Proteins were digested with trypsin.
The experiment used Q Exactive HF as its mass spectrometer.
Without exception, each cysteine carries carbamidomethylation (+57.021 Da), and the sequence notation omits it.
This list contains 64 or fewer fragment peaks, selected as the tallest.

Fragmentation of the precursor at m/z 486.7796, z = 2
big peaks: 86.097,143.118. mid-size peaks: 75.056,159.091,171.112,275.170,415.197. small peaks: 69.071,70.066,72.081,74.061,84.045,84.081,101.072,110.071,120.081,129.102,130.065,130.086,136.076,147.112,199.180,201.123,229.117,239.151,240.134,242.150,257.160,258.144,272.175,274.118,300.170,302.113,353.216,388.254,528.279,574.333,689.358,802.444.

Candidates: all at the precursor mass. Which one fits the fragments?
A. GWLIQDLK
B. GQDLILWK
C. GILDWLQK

Choice C, GILDWLQK.

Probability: 0.99
Assignments: {"147.11": "y1", "275.17": "y2", "388.25": "y3", "574.33": "y4", "689.36": "y5", "802.44": "y6", "171.11": "b2", "129.10": "y1-H2O", "130.09": "y1-NH3", "257.16": "y2-H2O", "258.14": "y2-NH3", "143.12": "a2", "201.12": "int. LD-CO", "229.12": "int. LD", "242.15": "int. LQ", "272.18": "int. WL-CO", "274.12": "int. DW-CO", "300.17": "int. WL", "302.11": "int. DW", "415.20": "int. LDW", "528.28": "int. ILDW", "84.05": "imm. Q-NH3", "84.08": "imm. K-NH3", "86.10": "imm. L/I", "101.07": "imm. Q", "159.09": "imm. W"}